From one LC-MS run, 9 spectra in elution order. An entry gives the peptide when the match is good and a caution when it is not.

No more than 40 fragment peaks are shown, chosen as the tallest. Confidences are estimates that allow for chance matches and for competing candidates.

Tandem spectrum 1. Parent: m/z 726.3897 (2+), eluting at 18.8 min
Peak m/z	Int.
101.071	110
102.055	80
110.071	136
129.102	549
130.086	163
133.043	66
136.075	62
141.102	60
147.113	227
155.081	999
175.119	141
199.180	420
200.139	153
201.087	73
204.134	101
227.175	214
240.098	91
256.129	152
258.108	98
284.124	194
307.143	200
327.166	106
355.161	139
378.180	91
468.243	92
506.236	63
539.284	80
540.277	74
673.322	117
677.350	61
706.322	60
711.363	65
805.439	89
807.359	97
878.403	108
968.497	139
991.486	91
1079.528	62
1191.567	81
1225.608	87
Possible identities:
1. LLEQYKEESK[Carbamidomethyl]K	0.45
2. LLEQYKE[Carbamidomethyl]ESKK	0.15
3. LLEQYKEE[Carbamidomethyl]SKK	0.15
The doubt is over which residue is modified.
Neutral mass: 1450.765 Da
Marked peaks for the leading candidate: 147.113 = y1, 677.350 = y5, 805.439 = y6, 968.497 = y7, 1225.608 = y9, 227.175 = b2, 129.102 = y1-H2O, 130.086 = y1-NH3, 1079.528 = y8-NH3, 540.277 = y8-NH3²⁺, 199.180 = a2, 101.071 = imm Q, 102.055 = imm E, 136.075 = imm Y

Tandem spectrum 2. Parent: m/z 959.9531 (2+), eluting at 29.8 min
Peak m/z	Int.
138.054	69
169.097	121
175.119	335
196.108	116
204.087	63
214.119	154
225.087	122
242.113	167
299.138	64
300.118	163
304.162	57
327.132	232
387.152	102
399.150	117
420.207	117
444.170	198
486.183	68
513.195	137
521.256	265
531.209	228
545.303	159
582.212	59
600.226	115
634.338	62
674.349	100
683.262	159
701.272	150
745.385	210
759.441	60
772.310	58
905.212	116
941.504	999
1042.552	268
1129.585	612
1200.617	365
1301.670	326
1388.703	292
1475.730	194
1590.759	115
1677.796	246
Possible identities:
1. [Carbamidomethyl]-SPSDSSTASTPVAEQIER	0.55
Neutral mass: 1917.892 Da
Marked peaks: 175.119 = y1, 304.162 = y2, 545.303 = y4, 674.349 = y5, 745.385 = y6, 941.504 = y8, 1042.552 = y9, 1129.585 = y10, 1200.617 = y11, 1301.670 = y12, 1388.703 = y13, 1475.730 = y14, 1590.759 = y15, 1677.796 = y16, 242.113 = b2, 444.170 = b4, 531.209 = b5, 513.195 = b5-H2O, 600.226 = b6-H2O, 701.272 = b7-H2O, 772.310 = b8-H2O, 214.119 = a2, 300.118 = internal-PSD, 387.152 = internal-PSDS

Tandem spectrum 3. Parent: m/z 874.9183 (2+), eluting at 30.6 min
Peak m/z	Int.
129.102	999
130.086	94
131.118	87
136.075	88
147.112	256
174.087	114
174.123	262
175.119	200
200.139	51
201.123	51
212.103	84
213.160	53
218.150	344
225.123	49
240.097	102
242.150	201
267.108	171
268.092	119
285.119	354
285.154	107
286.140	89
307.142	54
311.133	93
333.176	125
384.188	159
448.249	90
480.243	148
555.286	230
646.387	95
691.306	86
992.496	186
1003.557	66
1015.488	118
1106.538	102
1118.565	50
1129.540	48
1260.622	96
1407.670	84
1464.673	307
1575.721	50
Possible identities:
1. [Carbamidomethyl]-VQGSDSDEEVVVATTR	0.40
Neutral mass: 1747.822 Da
Marked peaks: 175.119 = y1, 448.249 = y4, 646.387 = y6, 1118.565 = y10, 1407.670 = y13, 1464.673 = y14, 285.154 = b2, 1575.721 = y15-NH3, 129.102 = a1

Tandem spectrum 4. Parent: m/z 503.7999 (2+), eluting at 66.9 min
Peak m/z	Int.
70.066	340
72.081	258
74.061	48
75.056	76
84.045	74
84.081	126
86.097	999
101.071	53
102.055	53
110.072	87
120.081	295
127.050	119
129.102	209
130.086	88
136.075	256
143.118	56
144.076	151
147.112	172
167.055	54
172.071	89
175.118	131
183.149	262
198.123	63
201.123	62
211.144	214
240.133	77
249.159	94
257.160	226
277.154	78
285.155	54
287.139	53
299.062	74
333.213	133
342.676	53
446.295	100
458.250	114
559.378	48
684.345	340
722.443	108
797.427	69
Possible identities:
1. [Carbamidomethyl]-NLYIISVK	0.90
Precursor mass error: -0.6 ppm; Taxon: Homo sapiens; Neutral mass: 1005.585 Da
Marked peaks: 147.112 = y1, 333.213 = y3, 446.295 = y4, 559.378 = y5, 722.443 = y6, 172.071 = b1, 285.155 = b2, 129.102 = y1-H2O, 130.086 = y1-NH3, 144.076 = a1, 257.160 = a2, 201.123 = internal-IS, 249.159 = internal-LY-CO, 277.154 = internal-LY, 72.081 = imm V, 84.081 = imm K-NH3, 86.097 = imm L/I, 136.075 = imm Y

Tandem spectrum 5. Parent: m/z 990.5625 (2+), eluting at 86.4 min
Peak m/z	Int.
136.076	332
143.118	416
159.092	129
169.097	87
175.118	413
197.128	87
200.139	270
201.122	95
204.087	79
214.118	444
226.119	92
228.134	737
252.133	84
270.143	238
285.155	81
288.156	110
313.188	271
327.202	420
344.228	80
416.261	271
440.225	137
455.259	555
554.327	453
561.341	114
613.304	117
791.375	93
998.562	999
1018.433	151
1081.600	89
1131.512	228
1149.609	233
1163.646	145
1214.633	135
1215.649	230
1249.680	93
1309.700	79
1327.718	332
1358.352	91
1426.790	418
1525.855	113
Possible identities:
1. [Carbamidomethyl]-LGVQVVITDPEKLDQIR	0.75
Neutral mass: 1979.110 Da
Marked peaks: 175.118 = y1, 416.261 = y3, 998.562 = y8, 1214.633 = y10, 1327.718 = y11, 1426.790 = y12, 1525.855 = y13, 228.134 = b2, 327.202 = b3, 455.259 = b4, 554.327 = b5, 1309.700 = y11-H2O, 143.118 = a1, 200.139 = a2, 285.155 = internal-GVQ

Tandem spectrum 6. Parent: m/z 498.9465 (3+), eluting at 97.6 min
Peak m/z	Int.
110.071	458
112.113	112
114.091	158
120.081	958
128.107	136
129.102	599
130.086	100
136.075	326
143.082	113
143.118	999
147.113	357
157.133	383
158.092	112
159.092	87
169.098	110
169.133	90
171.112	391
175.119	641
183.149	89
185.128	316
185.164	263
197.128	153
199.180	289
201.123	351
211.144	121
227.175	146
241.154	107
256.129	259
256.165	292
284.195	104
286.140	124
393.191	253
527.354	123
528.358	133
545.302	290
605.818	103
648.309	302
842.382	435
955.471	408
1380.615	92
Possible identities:
1. GLLAALLGHWEASR via the M+1 peak	0.99
Taxon: Homo sapiens; Neutral mass: 1493.818 Da (M+1 peak)
Marked peaks: 175.119 = y1, 648.309 = y5, 393.191 = y6²⁺, 842.382 = y7, 955.471 = y8, 605.818 = y11²⁺, 171.112 = b2, 284.195 = b3, 158.092 = y1-NH3, 143.118 = a2, 256.165 = internal-LAA, 110.071 = imm H, 159.092 = imm W

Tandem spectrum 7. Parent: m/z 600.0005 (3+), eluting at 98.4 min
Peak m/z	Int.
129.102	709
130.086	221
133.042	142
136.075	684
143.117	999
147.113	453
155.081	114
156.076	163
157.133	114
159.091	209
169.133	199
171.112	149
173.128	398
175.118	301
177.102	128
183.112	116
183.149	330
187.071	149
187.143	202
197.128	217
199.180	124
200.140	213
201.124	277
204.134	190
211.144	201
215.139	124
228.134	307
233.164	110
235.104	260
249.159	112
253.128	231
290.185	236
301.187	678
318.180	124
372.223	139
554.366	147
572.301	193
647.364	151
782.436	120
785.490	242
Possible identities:
1. [Carbamidomethyl]-LFLFHTSLPIAEAPGK	0.90
Precursor mass error: -1.6 ppm; Taxon: Homo sapiens; Neutral mass: 1796.980 Da
Marked peaks: 147.113 = y1, 204.134 = y2, 301.187 = y3, 372.223 = y4, 572.301 = y6, 782.436 = y8, 171.112 = b1, 318.180 = b2, 129.102 = y1-H2O, 130.086 = y1-NH3, 143.117 = a1, 290.185 = a2

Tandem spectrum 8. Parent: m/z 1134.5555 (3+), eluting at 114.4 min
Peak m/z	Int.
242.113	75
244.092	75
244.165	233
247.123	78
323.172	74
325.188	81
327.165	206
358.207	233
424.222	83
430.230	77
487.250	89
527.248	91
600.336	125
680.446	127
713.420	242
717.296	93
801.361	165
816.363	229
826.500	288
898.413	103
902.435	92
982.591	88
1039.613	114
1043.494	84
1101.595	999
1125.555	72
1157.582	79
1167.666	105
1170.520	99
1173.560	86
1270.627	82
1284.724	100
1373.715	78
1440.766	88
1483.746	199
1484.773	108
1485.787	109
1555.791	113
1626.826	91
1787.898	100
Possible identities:
1. GSSLPGPAC[Carbamidomethyl]AYVNLNIC[Carbamidomethyl]AN[Deamidated]GSEQGGVLLLENPK via the M+1 peak	0.90
Taxon: Homo sapiens; Neutral mass: 3400.645 Da (M+1 peak)
Marked peaks: 244.165 = y2, 358.207 = y3, 487.250 = y4, 600.336 = y5, 713.420 = y6, 826.500 = y7, 982.591 = y9, 1039.613 = y10, 1167.666 = y11, 1440.766 = y14, 1555.791 = y15, 1626.826 = y16, 898.413 = b10, 327.165 = b4-H2O, 424.222 = b5-H2O, 244.092 = internal-AN[Deamidated]G, 323.172 = internal-PGPA

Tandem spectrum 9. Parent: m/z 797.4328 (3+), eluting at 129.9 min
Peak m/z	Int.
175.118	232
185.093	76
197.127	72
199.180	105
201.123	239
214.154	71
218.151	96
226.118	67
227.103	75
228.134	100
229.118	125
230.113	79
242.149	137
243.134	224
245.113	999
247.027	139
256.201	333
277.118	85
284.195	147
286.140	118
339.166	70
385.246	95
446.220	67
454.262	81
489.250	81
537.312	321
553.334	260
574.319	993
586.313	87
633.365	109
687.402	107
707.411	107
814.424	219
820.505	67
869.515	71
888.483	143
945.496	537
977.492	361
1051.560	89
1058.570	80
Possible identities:
1. [Carbamidomethyl]-ILTSVDQYLELIGNSLPGTTAK	0.40
Neutral mass: 2389.277 Da
Marked peaks: 218.151 = y2, 574.319 = y6, 687.402 = y7, 888.483 = y9, 945.496 = y10, 1058.570 = y11, 707.411 = y14²⁺, 284.195 = b2, 385.246 = b3, 814.424 = b7, 977.492 = b8, 201.123 = y2-NH3, 454.262 = b4-H2O, 553.334 = b5-H2O, 256.201 = a2, 243.134 = internal-LE

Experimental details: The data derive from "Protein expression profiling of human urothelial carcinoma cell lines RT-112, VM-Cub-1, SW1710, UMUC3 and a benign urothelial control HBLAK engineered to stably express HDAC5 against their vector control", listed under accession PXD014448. The material is from Homo sapiens. Sample details: strain: UM-UC-3; material: cultured cells; genotype: HDAC5 overexpression (lentiviral); health: urothelial carcinoma; medium: DMEM GlutaMAX with 10% fetal calf serum. The digestion used trypsin. Run on Q Exactive, fragmented with HCD.